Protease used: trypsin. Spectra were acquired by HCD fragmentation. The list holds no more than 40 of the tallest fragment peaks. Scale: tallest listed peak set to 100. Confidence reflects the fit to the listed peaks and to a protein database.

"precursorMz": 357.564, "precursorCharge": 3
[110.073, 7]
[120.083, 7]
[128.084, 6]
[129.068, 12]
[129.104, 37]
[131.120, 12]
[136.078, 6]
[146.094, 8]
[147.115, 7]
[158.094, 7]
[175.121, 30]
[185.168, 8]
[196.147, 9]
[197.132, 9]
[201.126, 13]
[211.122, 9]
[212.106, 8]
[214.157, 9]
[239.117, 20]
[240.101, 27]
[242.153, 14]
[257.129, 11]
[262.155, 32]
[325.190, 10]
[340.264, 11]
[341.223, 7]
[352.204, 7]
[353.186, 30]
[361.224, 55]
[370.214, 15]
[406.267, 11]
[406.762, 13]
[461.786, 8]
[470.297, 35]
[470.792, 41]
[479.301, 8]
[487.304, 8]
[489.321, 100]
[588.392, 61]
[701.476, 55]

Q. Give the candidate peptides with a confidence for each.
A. (+43.01)-PTKLVKVSR, probability 99%

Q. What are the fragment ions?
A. 158.094 [y1-NH3], 175.121 [y1], 242.153 [b4^2], 262.155 [y2], 352.204 [b3-H2O], 353.186 [b3-NH3], 361.224 [y3], 370.214 [b3], 489.321 [y4], 588.392 [y5], 701.476 [y6]

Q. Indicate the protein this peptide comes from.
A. Chromosome-associated kinesin KIF4A (KIF4A, O95239), residues 1072 to 1080; the same sequence is also encoded elsewhere (other genes: 1).

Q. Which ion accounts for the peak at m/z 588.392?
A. The identity of the m/z 588.392 peak is y5: the last 5 residues (VKVSR), charge 1+.

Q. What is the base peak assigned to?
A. At m/z 489.321 the ion is y4, which denotes the last 4 residues (KVSR), charge 1+.